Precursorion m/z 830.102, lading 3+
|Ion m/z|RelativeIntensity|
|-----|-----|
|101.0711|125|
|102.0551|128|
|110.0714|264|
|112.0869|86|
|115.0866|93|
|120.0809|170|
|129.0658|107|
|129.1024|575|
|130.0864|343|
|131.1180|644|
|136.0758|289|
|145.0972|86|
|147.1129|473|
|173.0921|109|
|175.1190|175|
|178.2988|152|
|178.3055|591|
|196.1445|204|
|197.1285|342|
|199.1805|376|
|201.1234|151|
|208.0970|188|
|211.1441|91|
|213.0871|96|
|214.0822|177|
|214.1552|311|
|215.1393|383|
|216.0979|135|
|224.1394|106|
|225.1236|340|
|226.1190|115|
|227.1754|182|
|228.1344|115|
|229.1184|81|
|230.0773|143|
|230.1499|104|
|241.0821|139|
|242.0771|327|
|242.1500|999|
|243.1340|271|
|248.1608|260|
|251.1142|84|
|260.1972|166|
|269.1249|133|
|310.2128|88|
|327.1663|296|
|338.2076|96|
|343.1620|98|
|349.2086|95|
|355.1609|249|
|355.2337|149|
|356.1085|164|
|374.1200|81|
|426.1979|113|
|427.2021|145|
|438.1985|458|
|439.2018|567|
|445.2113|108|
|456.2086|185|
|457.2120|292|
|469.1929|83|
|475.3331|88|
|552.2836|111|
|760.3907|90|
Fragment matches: imm. Q 101.07, imm. E 102.06, imm. R-17 112.09, y1-18 129.10, y1-17 130.09, y1 147.11, a2 214.16, b2-18 224.14, b2-17 225.12, y2-18 230.15, b2 242.15, y2 248.16, b3-17 338.21, y3 349.21, b3 355.23, int EED-18 356.11, int EED 374.12
Possible sequences: {"IQLLEEDLERSEERLNTATTK": "90%"}
Modified residues: none; Molecular formula: C104H178N30O40; Calculated monoisotopic mass: 2487.2817 Da; Neutral mass: 2487.284 Da; Residues whose order the peaks leave open: I1-Q2, L4-A18

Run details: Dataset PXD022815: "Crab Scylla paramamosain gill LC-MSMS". Organism(s): Scylla paramamosain. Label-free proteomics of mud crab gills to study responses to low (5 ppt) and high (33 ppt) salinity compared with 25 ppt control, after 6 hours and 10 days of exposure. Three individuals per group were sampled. Proteolytic enzyme: trypsin. Acquired on Orbitrap Fusion Lumos with HCD.